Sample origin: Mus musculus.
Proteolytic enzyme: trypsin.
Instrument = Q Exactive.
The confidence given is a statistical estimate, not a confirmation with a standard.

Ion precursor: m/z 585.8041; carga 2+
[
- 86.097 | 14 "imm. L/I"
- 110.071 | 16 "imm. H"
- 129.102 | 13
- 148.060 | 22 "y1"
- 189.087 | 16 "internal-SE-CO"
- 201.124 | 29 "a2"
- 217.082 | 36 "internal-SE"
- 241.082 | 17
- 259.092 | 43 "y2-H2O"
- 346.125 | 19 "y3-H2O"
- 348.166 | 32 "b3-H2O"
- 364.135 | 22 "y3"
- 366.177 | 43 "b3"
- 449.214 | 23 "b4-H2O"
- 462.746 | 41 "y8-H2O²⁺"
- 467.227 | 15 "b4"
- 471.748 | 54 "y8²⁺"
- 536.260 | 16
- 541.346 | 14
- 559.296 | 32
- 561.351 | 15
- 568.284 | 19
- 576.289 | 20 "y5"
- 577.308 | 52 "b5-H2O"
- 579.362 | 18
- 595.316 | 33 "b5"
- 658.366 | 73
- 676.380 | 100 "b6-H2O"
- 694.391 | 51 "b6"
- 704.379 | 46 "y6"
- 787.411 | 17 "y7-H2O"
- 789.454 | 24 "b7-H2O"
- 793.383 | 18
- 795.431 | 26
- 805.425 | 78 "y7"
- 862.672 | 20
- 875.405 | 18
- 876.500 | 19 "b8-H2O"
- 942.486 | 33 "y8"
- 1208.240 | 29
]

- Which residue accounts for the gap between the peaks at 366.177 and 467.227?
  Delta = 101.050; match: threonine (T) (residue mass 101.048).

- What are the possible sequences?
  EVHTKVISEE [99%]

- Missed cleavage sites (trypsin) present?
  missed=1; after K5.